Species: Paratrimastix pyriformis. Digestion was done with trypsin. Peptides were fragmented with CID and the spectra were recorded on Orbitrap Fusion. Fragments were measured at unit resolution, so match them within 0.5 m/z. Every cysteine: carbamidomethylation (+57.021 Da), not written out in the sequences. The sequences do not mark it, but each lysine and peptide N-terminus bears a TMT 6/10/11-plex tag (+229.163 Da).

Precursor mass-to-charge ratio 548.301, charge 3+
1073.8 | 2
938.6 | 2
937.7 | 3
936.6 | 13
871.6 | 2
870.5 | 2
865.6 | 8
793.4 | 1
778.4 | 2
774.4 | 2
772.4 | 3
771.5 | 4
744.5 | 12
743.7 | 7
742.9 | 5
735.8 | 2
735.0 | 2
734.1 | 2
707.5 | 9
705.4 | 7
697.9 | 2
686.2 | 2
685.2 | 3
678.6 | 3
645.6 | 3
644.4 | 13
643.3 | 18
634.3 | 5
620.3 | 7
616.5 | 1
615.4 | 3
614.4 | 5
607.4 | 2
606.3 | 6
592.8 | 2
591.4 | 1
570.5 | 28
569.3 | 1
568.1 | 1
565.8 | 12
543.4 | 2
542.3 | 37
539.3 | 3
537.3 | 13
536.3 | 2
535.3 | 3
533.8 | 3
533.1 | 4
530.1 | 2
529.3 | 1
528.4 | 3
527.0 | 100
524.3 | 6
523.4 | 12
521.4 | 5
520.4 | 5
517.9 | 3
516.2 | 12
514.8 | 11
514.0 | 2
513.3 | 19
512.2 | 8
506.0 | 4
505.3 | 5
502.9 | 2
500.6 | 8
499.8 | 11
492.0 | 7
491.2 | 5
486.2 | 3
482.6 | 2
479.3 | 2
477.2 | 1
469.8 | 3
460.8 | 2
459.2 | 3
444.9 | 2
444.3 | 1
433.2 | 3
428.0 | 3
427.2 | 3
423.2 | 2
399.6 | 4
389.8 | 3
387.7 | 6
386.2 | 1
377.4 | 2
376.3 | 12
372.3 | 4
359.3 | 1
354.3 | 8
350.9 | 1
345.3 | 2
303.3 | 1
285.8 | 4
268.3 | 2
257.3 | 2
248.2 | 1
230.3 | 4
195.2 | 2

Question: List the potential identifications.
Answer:
1. GTAFVCAHGHK 0.99

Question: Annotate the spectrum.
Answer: y4++ at 354.3, y1 at 376.3, y1 13C at 377.4, y5++ at 389.8, b3 at 459.2, y6++ at 469.8, y2 at 513.3, b8++ at 537.3, parent-H2O+++ at 542.3, b9++ at 565.8, y3 at 570.5, b4 at 606.3, b4 13C at 607.4, b5 at 705.4, y4 at 707.5, b6 at 865.6, b7 at 936.6, b7 13C at 937.7

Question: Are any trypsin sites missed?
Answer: No missed cleavages.

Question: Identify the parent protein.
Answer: F-box domain-containing protein (PAPYR_3798, A0ABQ8ULK2), residues 136 to 146.